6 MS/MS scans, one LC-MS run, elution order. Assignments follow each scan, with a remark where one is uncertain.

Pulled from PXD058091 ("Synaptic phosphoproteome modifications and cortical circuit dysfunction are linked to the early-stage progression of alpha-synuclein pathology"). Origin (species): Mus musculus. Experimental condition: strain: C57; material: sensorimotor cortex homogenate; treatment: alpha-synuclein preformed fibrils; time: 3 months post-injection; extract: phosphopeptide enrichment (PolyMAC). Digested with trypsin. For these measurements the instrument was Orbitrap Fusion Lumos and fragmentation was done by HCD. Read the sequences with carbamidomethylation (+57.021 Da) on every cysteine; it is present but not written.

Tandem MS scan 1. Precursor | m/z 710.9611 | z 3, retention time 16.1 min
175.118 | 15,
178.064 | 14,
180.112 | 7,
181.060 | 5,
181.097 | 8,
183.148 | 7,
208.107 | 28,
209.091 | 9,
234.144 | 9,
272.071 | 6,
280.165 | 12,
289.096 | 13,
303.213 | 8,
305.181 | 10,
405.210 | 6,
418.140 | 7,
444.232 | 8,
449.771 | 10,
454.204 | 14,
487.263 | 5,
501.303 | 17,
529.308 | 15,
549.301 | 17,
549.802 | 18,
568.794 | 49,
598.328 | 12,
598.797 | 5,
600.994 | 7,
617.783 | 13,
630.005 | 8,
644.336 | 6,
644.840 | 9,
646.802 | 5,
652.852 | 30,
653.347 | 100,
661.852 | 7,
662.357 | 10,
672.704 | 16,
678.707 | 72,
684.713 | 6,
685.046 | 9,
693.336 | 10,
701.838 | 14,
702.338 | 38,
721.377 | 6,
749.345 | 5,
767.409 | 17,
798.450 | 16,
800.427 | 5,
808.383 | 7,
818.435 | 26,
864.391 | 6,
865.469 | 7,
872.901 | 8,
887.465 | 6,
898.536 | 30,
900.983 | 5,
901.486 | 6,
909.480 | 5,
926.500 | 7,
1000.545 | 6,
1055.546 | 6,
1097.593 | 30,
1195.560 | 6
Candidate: CQETESNEEQSIS(ph)PEKR
Est. probability: 90%
Alternative assignments: n/a
Intensity explained: 14% | Protein match: A-kinase anchor protein 12 (Akap12, Q9WTQ5)
Marked peaks: 798.450 = y7-H3PO4, 175.118 = y1, 529.308 = y4, 289.096 = b2, 598.328 = y5-H3PO4, 693.336 = y12-H3PO4++, 303.213 = y2, 872.901 = y15-H3PO4++, 418.140 = b3, 926.500 = y8-H3PO4, 808.383 = y14-H3PO4++, 272.071 = b2-NH3, 1055.546 = y9-H3PO4

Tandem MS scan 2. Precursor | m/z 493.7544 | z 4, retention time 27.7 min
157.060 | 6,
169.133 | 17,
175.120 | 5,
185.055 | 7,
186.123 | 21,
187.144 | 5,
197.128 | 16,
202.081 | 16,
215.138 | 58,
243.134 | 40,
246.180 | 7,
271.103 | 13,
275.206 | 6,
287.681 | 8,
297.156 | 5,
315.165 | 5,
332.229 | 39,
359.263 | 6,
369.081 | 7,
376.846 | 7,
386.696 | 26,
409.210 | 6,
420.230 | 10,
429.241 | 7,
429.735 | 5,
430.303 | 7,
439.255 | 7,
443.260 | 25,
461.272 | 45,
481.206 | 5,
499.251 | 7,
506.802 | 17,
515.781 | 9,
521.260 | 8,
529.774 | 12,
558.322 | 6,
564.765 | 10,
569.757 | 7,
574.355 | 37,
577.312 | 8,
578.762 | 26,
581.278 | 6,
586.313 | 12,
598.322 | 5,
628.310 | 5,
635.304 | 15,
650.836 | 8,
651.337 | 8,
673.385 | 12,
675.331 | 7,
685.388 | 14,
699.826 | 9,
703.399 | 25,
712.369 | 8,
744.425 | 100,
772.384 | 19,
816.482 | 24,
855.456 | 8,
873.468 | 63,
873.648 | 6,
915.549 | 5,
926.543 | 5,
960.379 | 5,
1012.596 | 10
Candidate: SNS(ph)PQKHTPVLELEGKK
Est. probability: 95%
Alternative assignments: n/a
Intensity explained: 49% | Protein match: Adenylyl cyclase-associated protein 2 (Cap2, Q9CYT6)
Marked peaks: 461.272 = y4, 332.229 = y3, 574.355 = y5, 578.762 = b10++, 443.260 = y4-H2O, 703.399 = y6, 816.482 = y7, 186.123 = internal GK, 169.133 = internal PV-CO, 506.802 = y9++, 197.128 = internal PV, 202.081 = b2, 635.304 = b11++, 685.388 = y6-H2O, 271.103 = b3-H3PO4, 529.774 = b10-H3PO4++, 586.313 = b11-H3PO4++, 1012.596 = y9, 699.826 = b12++, 650.836 = b12-H3PO4++, 651.337 = b12-H3PO4++ M+1, 287.681 = y5++, 185.055 = b2-NH3, 369.081 = b3, 569.757 = b10-H2O++, 439.255 = internal PVLE, 275.206 = y2, 915.549 = y8, 960.379 = b8, 297.156 = internal EGK-H2O, 315.165 = internal EGK
Probably co-isolated: IEANEALVK [z=2] - 243.134 = b2, 246.180 = y2, 359.263 = y3, 430.303 = y4, 673.385 = y6, 744.425 = y7, 873.468 = y8

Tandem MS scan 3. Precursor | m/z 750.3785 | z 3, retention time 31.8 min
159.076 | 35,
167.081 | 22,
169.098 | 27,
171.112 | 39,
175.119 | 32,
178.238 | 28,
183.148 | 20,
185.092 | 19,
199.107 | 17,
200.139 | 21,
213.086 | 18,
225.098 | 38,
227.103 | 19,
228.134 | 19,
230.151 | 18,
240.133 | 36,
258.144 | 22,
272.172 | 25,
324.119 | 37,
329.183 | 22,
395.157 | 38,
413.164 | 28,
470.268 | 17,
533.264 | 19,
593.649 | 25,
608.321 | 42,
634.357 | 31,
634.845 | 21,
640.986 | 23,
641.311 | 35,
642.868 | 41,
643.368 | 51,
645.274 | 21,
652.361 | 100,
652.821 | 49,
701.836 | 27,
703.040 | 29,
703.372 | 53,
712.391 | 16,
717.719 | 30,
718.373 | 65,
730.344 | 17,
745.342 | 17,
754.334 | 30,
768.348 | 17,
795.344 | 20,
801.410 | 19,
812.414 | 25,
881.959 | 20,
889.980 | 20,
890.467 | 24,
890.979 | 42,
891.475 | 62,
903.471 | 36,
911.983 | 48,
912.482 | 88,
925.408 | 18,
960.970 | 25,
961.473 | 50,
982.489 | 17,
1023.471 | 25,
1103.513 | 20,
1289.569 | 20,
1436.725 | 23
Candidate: GLGTPAEATS(ph)PPRPRPGPTGPR
Est. probability: 85%
Alternative assignments: GLGTPAEAT(ph)SPPRPRPGPTGPR - 5%
The doubt is over which residue is modified.
Intensity explained: 28% | Protein match: Glutamate receptor ionotropic, kainate 5 (Grik5, Q61626)
Marked peaks under the best match: 912.482 = b19-H3PO4++ M+1, 643.368 = y12++ M+1, 961.473 = b19++ M+1, 911.983 = b19-H3PO4++, 642.868 = y12++, 171.112 = b2, 175.119 = y1, 634.357 = y12-NH3++, 717.719 = p-H3PO4+++, 272.172 = y2, 960.970 = b19++, 812.414 = y15++, 329.183 = b4, 200.139 = a3, 228.134 = b3

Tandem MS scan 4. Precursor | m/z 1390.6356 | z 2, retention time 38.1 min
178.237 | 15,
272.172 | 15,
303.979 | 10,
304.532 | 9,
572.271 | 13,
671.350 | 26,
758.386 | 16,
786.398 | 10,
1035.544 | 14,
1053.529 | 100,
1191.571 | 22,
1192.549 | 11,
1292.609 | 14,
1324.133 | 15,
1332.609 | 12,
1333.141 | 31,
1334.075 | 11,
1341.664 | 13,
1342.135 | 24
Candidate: KQAEDTISNASSQLSS(ph)PPTSPQSSPR
Est. probability: 45%
Alternative assignments: n/a
Marked peaks: 1053.529 = y10, 671.350 = y6, 758.386 = y7, 272.172 = y2, 1341.664 = p-H3PO4++, 572.271 = b5, 786.398 = b7

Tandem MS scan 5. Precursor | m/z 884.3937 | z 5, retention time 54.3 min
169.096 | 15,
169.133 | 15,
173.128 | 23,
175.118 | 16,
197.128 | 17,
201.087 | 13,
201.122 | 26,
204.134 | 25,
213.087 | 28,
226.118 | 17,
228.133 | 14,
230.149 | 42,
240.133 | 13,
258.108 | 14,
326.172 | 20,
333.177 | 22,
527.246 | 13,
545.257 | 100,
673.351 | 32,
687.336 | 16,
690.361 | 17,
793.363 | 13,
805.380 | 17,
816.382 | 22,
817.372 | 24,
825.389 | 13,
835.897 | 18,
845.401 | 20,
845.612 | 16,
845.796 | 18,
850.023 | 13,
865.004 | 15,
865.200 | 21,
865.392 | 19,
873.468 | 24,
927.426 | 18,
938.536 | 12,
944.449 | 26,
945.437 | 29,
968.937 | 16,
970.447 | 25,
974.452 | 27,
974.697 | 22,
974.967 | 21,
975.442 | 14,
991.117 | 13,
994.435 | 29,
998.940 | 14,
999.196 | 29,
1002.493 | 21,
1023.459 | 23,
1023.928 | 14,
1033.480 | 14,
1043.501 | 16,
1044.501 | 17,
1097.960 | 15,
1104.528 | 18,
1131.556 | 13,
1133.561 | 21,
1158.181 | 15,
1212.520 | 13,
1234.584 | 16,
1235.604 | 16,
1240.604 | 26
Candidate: VTKPDLVHQEAVDKEES(ph)YESSGEHES(ph)LTMESLKPDEGK
Est. probability: 5%
Alternative assignments: VTKPDLVHQEAVDKEES(ph)YES(ph)SGEHESLTMESLKPDEGK - 5%; VTKPDLVHQEAVDKEESYES(ph)SGEHES(ph)LTMESLKPDEGK - 5%; VTKPDLVHQEAVDKEES(ph)YESS(ph)GEHESLTMESLKPDEGK - 5%
The doubt is over which residue is modified.
Marked peaks under the best match: 545.257 = y5, 673.351 = y6, 201.122 = b2, 204.134 = y2, 873.468 = y8, 173.128 = a2, 333.177 = y3, 1133.561 = y10, 1002.493 = y9, 326.172 = internal PDL, 690.361 = internal PDLVHQ, 1234.584 = y11, 527.246 = y5-H2O

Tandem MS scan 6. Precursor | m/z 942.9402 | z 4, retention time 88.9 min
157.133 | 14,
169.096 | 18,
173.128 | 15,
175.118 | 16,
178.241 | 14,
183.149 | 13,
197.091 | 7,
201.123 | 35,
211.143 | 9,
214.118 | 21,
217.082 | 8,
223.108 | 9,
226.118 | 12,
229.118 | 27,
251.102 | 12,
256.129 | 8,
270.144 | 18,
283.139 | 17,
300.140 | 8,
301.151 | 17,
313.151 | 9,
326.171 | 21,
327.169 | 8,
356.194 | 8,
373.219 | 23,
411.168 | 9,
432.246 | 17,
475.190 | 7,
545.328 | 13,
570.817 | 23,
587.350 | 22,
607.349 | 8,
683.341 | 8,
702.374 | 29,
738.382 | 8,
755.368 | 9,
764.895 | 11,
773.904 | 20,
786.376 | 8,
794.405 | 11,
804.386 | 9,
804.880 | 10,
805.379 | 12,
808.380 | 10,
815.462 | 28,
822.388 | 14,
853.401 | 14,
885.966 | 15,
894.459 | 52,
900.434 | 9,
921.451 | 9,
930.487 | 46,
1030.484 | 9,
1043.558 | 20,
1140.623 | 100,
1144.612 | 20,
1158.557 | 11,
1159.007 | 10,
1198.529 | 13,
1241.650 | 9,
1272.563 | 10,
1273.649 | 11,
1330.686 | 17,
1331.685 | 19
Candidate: VNSLCTDDDS(ph)PHKQFSTSSIDLTPLDIDTLPTR
Est. probability: 45%
Alternative assignments: VNSLCTDDDSPHKQFS(ph)TSSIDLTPLDIDTLPTR - 10%; VNSLCTDDDSPHKQFSTS(ph)SIDLTPLDIDTLPTR - 10%; VNSLCTDDDSPHKQFSTSS(ph)IDLTPLDIDTLPTR - 10%
The doubt is over which residue is modified.
Marked peaks under the best match: 1140.623 = y10, 930.487 = y8, 702.374 = y6, 815.462 = y7, 373.219 = y3, 570.817 = y10++, 587.350 = y5, 214.118 = b2, 326.171 = internal PLD, 1043.558 = y9, 301.151 = b3, 283.139 = b3-H2O, 175.118 = y1, 1159.007 = b21-H3PO4++, 356.194 = y3-NH3, 197.091 = b2-NH3